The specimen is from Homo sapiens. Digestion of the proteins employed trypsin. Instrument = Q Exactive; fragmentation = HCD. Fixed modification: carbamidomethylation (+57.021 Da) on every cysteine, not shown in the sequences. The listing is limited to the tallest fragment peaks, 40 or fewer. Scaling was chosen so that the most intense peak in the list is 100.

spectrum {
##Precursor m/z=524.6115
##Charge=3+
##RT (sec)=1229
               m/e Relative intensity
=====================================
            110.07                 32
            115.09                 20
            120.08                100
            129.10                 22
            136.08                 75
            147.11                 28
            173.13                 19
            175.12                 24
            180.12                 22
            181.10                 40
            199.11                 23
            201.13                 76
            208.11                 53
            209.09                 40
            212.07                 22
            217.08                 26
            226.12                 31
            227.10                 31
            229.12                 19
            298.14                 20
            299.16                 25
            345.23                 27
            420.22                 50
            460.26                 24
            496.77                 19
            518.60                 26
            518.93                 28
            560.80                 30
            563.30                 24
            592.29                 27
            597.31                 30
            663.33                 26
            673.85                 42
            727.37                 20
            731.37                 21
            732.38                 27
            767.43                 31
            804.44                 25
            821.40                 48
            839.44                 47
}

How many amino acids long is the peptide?
15 residues long.

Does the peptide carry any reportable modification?
No modifications to list.

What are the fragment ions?
m/z 175.12: y1 +R
m/z 345.23: y3 +LG
m/z 460.26: y4 +D
m/z 597.31: y5 +H
m/z 299.16: y5++
m/z 767.43: y7 +GL
m/z 496.77: y9++ +PQ
m/z 560.80: y11++ +AG
m/z 673.85: y13++ +PE
m/z 226.12: b2 +QP
m/z 208.11: b2-H2O
m/z 209.09: b2-NH3
m/z 518.60: precursor-H2O+++
m/z 518.93: precursor-NH3+++
m/z 298.14: int. PEA
m/z 110.07: H immonium

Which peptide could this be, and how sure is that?
QPPEAGPQGLHDLGR, 0.99